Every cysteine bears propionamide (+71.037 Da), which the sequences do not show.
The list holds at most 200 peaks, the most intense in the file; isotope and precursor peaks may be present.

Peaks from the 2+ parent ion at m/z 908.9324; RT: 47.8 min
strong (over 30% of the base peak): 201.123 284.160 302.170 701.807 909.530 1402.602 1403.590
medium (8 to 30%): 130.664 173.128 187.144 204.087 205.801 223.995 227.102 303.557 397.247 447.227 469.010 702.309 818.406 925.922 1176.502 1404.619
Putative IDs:
  TVTLPENEDELEGTNR: 90%
Calculated mass: 1815.8487 Da | Precursor mass error: +0.9 ppm | Bond coverage: 6 of 15 | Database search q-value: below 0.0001 | Neutral mass: 1815.850 Da
Peak labels:
173.13  a2
201.12  b2
227.10  int(PE)
284.16  b3-H2O
302.17  b3
397.25  b4-H2O
447.23  y4
701.81  y12++
702.31  y12++ isotope
818.41  y7
1176.50  y10
1402.60  y12

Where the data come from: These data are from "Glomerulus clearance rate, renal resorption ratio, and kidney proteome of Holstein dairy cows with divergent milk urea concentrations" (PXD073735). The sample derives from Bos taurus. Proteolysis: trypsin. Instrument: Q Exactive HF.